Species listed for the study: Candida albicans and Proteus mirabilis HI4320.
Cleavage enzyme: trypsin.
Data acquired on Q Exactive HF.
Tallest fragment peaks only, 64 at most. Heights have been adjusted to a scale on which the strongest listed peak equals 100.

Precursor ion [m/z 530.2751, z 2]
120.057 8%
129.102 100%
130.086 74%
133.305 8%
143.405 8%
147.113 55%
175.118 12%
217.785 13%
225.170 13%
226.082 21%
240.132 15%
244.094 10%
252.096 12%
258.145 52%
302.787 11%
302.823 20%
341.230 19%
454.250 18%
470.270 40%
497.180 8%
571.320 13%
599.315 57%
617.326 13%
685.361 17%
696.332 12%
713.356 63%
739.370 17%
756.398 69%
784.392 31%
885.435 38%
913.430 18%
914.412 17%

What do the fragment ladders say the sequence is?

From precursor m/z 530.2751 and charge 2+, the neutral mass comes to 1058.536 Da.

The b-ion series, read from the N-terminus, with a start of 1.007 (one proton):
b(n) 341.230: +340.223 = a gap (residues unknown)
b(n) 470.270: +129.040 = E
b(n) 599.315: +129.045 = E
b(n) 713.356: +114.041 = N
b(n) 784.392: +71.036 = A
b(n) 913.430: +129.038 = E
Interval from the last b ion to the full peptide (MH+ less H2O): 128.10 = K

Partial sequence: [340.223]EENAEK.

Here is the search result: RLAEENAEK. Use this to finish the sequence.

340.223 = RLA (calculated 340.222)
Calculated mass 1058.536 Da; observed 1058.536 Da.

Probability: 99%
What each peak is: 129.10 [y1-H2O+], 130.09 [y1-NH3+], 147.11 [y1+], 226.08 [internal EN-H2O], 244.09 [internal EN], 258.15 [y2-H2O+], 341.23 [b3+], 470.27 [b4+], 571.32 [a5+], 599.32 [b5+], 685.36 [a6+], 696.33 [b6-NH3+], 713.36 [b6+], 756.40 [a7+], 784.39 [b7+], 885.44 [y8-H2O+], 913.43 [b8+]